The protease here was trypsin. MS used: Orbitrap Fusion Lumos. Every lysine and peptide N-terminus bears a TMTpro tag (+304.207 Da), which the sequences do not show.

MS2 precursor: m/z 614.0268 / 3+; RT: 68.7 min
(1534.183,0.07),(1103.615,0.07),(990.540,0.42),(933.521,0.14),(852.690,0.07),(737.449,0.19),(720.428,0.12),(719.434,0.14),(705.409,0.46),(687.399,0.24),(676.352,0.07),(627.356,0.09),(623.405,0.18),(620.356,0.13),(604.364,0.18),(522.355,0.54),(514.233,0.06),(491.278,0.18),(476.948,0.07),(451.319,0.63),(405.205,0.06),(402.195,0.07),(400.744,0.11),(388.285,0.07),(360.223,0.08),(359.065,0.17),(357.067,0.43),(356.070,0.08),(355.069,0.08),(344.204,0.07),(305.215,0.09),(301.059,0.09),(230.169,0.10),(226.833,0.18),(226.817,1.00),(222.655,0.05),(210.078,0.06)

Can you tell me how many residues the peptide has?
A total of 12 residues.

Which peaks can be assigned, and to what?
y1 +K	451.319
y2 +A	522.355
y3 +T	623.405
y4 +N	737.449
b2 +GE	491.278
b3 +L	604.364
b4 +T	705.409
b6 +LD	933.521
b7 +G	990.540
b8 +I	1103.615
y4-H2O	719.434
y4-NH3	720.428
y4-H2O 2+	360.223
b4-H2O	687.399
tag ion	305.215

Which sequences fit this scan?
GELTLDGINTAK
How sure: secure, 99%

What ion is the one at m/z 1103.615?
The peak at m/z 1103.615 is b8: the first 8 residues (GELTLDGI), charge 1+.

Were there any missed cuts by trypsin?
It has none.